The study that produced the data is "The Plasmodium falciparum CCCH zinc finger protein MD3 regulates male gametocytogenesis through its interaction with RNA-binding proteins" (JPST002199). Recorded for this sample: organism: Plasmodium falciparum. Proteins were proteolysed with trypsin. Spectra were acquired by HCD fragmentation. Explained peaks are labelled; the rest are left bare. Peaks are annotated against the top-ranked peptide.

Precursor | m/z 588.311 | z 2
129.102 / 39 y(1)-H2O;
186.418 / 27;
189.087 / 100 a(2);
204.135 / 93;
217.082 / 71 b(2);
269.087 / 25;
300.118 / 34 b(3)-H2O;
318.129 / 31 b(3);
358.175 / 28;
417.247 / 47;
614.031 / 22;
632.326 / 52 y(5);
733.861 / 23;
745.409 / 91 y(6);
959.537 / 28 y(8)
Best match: SETLLNLEEK 90%
Molecular formula: C50H86N12O20; Calculated mass: 1174.6081 Da; Neutral mass: 1174.607 Da; Residues whose order the peaks leave open: S1-E2, N6-K10